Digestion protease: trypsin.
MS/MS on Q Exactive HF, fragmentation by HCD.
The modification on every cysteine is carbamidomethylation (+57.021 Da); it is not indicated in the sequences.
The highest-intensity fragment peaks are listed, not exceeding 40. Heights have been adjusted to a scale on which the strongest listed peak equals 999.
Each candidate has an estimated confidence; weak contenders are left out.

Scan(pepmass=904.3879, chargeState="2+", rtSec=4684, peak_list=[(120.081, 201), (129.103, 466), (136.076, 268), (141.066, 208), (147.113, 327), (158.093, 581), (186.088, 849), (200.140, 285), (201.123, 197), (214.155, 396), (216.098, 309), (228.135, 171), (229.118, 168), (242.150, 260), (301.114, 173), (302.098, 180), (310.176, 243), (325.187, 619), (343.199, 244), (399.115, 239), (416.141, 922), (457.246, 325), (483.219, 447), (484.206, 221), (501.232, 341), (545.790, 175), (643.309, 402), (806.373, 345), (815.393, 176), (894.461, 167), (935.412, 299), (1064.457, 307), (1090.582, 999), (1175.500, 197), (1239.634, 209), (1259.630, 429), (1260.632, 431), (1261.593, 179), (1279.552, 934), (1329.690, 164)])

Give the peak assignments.
147.113: y1, 310.176: y2, 457.246: y3, 643.309: y5, 806.373: y6, 935.412: y7, 1064.457: y8, 1279.552: y10, 186.088: b2, 301.114: b3, 416.141: b4, 129.103: y1-H2O, 1175.500: y9-NH3, 399.115: b4-NH3, 158.093: a2, 201.123: internal IS, 216.098: internal SQ, 229.118: internal DI, 302.098: internal ADD, 120.081: immonium F, 136.076: immonium Y

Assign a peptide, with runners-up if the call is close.
NADDISQEEYGEFYK, very high, 99%

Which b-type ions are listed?
b2, b3 and b4.

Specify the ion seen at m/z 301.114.
The peak at m/z 301.114 is assigned to b3, which represents the first 3 residues (NAD), charge 1+.